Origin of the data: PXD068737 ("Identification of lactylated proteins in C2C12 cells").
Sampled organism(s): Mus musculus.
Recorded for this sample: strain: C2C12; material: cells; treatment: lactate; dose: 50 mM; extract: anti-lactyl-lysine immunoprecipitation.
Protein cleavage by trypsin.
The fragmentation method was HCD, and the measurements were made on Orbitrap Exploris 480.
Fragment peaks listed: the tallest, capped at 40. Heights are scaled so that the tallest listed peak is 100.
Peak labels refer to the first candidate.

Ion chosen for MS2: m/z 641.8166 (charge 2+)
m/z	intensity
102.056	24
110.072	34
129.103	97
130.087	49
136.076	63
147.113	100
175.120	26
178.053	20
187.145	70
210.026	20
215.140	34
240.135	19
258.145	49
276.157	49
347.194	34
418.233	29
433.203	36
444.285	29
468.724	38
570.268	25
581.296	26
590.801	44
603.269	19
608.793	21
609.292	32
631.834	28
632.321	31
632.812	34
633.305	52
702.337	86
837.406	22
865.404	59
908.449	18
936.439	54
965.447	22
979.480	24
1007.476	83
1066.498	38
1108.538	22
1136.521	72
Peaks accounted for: y1 (147.113) | y2 (276.157) | y3 (347.194) | y4 (418.233) | y5 (581.296) | b5 (603.269) | b6 (702.337) | b7 (865.404) | b7++ (433.203) | b8 (936.439) | b8++ (468.724) | b9 (1007.476) | b10 (1136.521) | y1-H2O (129.103) | y1-NH3 (130.087) | y2-H2O (258.145) | a7 (837.406) | a8 (908.449) | a9 (979.480) | precursor-H2O++ (632.812) | precursor-NH3++ (633.305) | imm E (102.056) | imm Y (136.076)
Interpretation: RC[+57.0215]SQAVYAAEK, probability 0.99
PTMs: carbamidomethylation on C2 | Calculated mass: 1281.6136 Da | Matched intensity: 68% | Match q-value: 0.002 | Species: Mus musculus | Neutral mass: 1281.619 Da